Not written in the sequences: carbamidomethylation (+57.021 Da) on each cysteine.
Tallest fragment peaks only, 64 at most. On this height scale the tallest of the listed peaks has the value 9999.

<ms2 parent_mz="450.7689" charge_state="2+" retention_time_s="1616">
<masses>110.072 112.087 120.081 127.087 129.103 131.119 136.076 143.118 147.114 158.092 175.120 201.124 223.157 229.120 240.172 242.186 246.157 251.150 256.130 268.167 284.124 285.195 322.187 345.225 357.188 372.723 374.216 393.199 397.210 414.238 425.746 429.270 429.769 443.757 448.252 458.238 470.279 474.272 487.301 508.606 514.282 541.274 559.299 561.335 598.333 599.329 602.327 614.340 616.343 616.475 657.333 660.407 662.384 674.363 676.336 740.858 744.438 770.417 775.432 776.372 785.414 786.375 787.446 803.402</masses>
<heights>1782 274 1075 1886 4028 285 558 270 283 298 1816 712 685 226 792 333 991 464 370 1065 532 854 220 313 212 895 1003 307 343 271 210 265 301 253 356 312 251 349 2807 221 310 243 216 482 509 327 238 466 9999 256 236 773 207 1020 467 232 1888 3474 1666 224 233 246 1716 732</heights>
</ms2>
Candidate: IK[Carbamyl]ELQAR (prob. 0.35) or LK[Carbamyl]ELQAR (prob. 0.35) or [Carbamyl]-IKELQAR (prob. 0.20)
Annotated peaks for the leading candidate: 112.087 = Imm-R-NH3, 158.092 = y1-NH3, 175.120 = y1, 246.157 = y2, 268.167 = b2-NH3, 285.195 = b2, 357.188 = y3-NH3, 374.216 = y3, 397.210 = b3-NH3, 414.238 = b3, 470.279 = y4-NH3, 487.301 = y4, 598.333 = y5-H2O, 616.343 = y5, 770.417 = y6-NH3, 787.446 = y6

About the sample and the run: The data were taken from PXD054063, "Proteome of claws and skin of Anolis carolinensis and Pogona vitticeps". Organisms in this study: Anolis carolinensis and Pogona vitticeps. Conditions of this sample: material: back skin. Digestion protease: trypsin. The measurements used Orbitrap Exploris 480 as the mass spectrometer and HCD for fragmentation.